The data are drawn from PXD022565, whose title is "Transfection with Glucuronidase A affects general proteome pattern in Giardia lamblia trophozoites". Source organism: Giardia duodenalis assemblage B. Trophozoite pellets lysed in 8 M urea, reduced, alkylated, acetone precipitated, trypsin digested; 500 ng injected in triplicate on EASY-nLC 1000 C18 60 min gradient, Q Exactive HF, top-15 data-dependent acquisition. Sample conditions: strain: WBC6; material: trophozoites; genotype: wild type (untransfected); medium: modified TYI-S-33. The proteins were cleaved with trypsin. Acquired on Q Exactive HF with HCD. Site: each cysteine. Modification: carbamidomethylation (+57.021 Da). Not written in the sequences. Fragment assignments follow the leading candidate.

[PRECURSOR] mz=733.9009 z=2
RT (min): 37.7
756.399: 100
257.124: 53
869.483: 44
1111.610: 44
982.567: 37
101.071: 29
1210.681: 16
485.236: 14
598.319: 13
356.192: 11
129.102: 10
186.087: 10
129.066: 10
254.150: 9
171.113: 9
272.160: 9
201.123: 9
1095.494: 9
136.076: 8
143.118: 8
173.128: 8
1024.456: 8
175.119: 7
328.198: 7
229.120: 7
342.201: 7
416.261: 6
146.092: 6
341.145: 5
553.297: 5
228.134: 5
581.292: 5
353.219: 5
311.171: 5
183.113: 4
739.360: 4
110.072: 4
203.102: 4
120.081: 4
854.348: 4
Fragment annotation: y1 at 175.12, y4 at 416.26, y7 at 756.40, y8 at 869.48, y9 at 982.57, y10 at 1111.61, y11 at 1210.68, b2 at 129.07, b3 at 257.12, b4 at 356.19, b5 at 485.24, b6 at 598.32, b6-NH3 at 581.29, a2 at 101.07, a4 at 328.20, int(LG-CO) at 143.12, int(LG) at 171.11, int(GQ) at 186.09, int(VE-CO) at 201.12, int(QV) at 228.13, int(VE) at 229.12, int(PNE) at 341.15, int(VEI) at 342.20
Candidates, best first:
* AGQVEIIPNELGAR, probability 99%
Calculated monoisotopic mass: 1465.7889 Da
Mass error: -1.1 ppm
Matched intensity: 81%
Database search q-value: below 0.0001
Species: Giardia duodenalis